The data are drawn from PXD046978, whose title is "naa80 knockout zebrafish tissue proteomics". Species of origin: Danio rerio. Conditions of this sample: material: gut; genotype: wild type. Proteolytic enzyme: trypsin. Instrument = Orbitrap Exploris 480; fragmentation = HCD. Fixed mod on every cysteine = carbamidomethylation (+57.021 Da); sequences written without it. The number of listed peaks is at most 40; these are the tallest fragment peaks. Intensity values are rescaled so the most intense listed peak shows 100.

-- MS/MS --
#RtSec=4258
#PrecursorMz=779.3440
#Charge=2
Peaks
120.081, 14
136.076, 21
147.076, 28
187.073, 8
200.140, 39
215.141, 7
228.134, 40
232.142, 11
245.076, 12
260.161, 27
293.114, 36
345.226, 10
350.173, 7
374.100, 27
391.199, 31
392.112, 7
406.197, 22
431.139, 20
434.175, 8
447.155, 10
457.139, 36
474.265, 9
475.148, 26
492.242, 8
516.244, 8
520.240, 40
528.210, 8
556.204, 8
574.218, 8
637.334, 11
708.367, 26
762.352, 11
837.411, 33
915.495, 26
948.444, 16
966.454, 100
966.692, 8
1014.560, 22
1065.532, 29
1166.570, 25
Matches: {"EDM(ox)TVEEAYELGR": "99%"}
Mods: oxidation on M3
Precursor error: +4.5 ppm
Matched intensity: 51%
Bond coverage: 10 of 12
Observed mass: 1556.673 Da
Interpreted peaks: imm. Y at 136.076 | y2 at 232.142 | b2 at 245.076 | internal YE at 293.114 | y3 at 345.226 | b3-H2O at 374.100 | b3 at 392.112 | internal YEL at 406.197 | y4 at 474.265 | b4-H2O at 475.148 | b5-H2O at 574.218 | y5 at 637.334 | y6 at 708.367 | y7 at 837.411 | y8-H2O at 948.444 | y8 at 966.454 | y9 at 1065.532 | y10 at 1166.570